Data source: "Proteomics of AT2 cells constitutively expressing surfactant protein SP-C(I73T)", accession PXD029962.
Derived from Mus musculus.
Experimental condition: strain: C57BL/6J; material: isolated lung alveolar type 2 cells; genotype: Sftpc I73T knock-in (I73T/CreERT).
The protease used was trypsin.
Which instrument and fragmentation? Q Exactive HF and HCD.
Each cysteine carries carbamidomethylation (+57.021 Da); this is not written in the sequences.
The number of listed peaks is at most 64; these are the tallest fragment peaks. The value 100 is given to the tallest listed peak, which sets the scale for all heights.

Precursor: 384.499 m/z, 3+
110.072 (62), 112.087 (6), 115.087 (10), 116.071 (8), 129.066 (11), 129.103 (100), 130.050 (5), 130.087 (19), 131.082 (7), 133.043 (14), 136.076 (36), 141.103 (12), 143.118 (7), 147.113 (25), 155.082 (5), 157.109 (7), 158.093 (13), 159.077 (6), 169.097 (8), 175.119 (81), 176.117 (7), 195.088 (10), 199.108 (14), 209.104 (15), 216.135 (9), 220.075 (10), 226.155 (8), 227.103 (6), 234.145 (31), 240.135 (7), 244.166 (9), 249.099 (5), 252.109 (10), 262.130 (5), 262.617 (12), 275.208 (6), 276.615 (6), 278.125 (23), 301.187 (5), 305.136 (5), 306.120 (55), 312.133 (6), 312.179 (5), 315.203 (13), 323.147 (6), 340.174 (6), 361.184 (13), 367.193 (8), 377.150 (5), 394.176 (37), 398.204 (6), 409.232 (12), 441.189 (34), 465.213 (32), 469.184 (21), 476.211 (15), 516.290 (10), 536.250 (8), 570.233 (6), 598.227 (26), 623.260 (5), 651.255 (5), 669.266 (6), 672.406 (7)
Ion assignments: y1 +K 147.11; y2 +S 234.15; y3 +C 394.18; y4 +A 465.21; y5 +A 536.25; y1-18 129.10; y1-17 130.09; y2-18 216.14; y3-17 377.15; b3-18 306.12; b4-18 469.18; b5-18 598.23; b6-18 669.27; a2 159.08; immonium H 110.07; immonium C(cam) 133.04; immonium Y 136.08
Top candidate: EGHYEAACSK
How sure: firm
Other candidates: nothing close
Molecular formula: C47H70N14O18S; Calculated monoisotopic mass: 1150.4713 Da; Intensity explained: 50%; Backbone bonds with an ion: 5 of 9; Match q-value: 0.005; Stretches of unproven order: E1-E5